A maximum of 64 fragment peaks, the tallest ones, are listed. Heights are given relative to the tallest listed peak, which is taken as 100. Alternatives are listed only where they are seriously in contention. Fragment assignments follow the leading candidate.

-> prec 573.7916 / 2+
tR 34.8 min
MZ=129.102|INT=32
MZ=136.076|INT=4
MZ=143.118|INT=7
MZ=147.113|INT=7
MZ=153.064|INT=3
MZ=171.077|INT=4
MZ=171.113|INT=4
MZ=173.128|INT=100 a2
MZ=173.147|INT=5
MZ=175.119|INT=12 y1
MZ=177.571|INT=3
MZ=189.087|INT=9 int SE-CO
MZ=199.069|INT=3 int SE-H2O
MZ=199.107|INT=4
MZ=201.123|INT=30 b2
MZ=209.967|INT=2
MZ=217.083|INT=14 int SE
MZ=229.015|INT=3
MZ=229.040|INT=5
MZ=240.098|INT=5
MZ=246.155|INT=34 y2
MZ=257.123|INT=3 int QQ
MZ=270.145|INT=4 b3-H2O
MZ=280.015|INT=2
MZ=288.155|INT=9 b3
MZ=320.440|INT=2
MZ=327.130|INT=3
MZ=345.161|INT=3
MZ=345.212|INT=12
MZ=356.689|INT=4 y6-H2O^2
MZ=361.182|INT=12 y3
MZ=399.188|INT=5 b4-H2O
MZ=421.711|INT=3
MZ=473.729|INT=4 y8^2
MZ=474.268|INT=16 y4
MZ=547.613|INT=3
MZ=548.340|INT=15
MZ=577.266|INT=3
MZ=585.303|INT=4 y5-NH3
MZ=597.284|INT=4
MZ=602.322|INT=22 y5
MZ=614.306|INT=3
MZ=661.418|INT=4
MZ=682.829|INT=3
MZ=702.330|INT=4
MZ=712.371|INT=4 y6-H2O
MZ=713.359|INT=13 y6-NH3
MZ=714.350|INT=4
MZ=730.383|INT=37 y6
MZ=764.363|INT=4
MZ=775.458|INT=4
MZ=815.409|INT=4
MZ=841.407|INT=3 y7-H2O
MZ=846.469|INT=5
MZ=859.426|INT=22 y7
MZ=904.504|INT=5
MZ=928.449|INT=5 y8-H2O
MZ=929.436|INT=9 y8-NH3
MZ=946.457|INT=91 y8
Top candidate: SLSEQQLDAR
P(correct): 0.99
Other possibilities: n/a
Molecular formula: C46H79N15O19
Bond coverage: 8 of 9
Protein's organism: Homo sapiens
Specificity: one end was not made by the enzyme
Order not fixed by the main ion series: S1-L2

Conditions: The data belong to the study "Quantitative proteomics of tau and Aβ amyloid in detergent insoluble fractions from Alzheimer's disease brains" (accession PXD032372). Taxonomy: Homo sapiens. Experimental condition: material: frontal cortex; clinical group: Alzheimer's disease. Protease for the digest: trypsin. How were the spectra acquired? On Orbitrap Eclipse, using HCD.